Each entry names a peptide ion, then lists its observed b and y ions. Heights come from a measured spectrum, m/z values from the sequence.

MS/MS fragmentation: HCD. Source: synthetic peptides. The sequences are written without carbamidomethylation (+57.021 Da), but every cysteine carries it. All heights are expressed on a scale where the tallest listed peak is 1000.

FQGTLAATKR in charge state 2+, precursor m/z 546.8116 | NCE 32
175.1190 ... 120 "y1"
276.1343 ... 250 "b2"
333.1557 ... 50 "b3"
404.2616 ... 40 "y3"
409.2481 ... 50 "y8^2+"
473.2774 ... 60 "y9^2+"
475.2987 ... 90 "y4"
546.3358 ... 330 "y5"
659.4199 ... 150 "y6"
760.4676 ... 100 "y7"
817.4890 ... 1000 "y8"
945.5476 ... 20 "y9"

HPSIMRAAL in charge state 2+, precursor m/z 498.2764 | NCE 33
132.1019 ... 30 "y1"
203.1390 ... 20 "y2"
235.1190 ... 590 "b2"
429.7469 ... 260 "y8^2+"
432.7291 ... 110 "b8^2+"
561.3177 ... 110 "y5"
674.4018 ... 190 "y6"
761.4338 ... 590 "y7"
858.4866 ... 1000 "y8"

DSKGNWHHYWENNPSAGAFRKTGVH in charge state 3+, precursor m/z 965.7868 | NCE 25
156.0768 ... 1000 "y1"
502.2256 ... 128 "b5"
614.3333 ... 833 "y12^2+"
671.3547 ... 141 "y13^2+"
688.3049 ... 103 "b6"
728.3762 ... 192 "y14^2+"
777.8291 ... 256 "b12^2+"
792.8975 ... 115 "y15^2+"
825.3638 ... 385 "b7"
834.8505 ... 782 "b13^2+"
883.3770 ... 115 "b14^2+"
885.9371 ... 321 "y16^2+"
926.8929 ... 141 "b15^2+"
962.4227 ... 385 "b8"
967.4688 ... 539 "y17^2+"
972.5374 ... 244 "y9"
1035.9983 ... 705 "y18^2+"
1043.5745 ... 115 "y10"
1104.5277 ... 487 "y19^2+"
1125.4861 ... 141 "b9"
1197.5674 ... 141 "y20^2+"
1227.6593 ... 321 "y12"
1283.0996 ... 180 "y22^2+"
1370.6418 ... 423 "b24^2+"

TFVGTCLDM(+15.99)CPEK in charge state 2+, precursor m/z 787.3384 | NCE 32
147.1128 ... 160 "y1"
249.1234 ... 1000 "b2"
348.1918 ... 40 "b3"
373.2082 ... 240 "y3"
533.2388 ... 140 "y4"
534.7115 ... 40 "y8^2+"
585.2354 ... 40 "y9^2+"
663.2803 ... 50 "y11^2+"
680.2742 ... 140 "y5"
795.3011 ... 280 "y6"
908.3852 ... 190 "y7"
1068.4159 ... 270 "y8"
1169.4635 ... 140 "y9"
1226.4850 ... 510 "y10"
1325.5535 ... 180 "y11"

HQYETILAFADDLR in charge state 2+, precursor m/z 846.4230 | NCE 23
266.1248 ... 1000 "b2"
288.2030 ... 667 "y2"
807.3995 ... 333 "y7"
920.4836 ... 333 "y8"
1426.7213 ... 667 "y12"

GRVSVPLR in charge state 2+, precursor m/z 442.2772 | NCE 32
175.1190 ... 1000 "y1"
214.1299 ... 222 "b2"
298.6794 ... 222 "b6^2+"
385.2558 ... 333 "y3"
499.2987 ... 667 "b5"
571.3562 ... 444 "y5"
670.4246 ... 444 "y6"
709.4355 ... 333 "b7"

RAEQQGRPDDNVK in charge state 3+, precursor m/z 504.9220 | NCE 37
147.1128 ... 200 "y1"
228.1455 ... 20 "b2"
246.1812 ... 30 "y2"
357.1881 ... 60 "b3"
360.2242 ... 20 "y3"
413.7176 ... 90 "b7^2+"
462.2439 ... 10 "b8^2+"
475.2511 ... 30 "y4"
485.2467 ... 50 "b4"
519.7574 ... 230 "b9^2+"
577.2709 ... 1000 "b10^2+"
590.2780 ... 10 "y5"
613.3052 ... 40 "b5"
634.2924 ... 880 "b11^2+"
643.3102 ... 10 "y11^2+"
670.3267 ... 310 "b6"
683.8265 ... 50 "b12^2+"
687.3308 ... 40 "y6"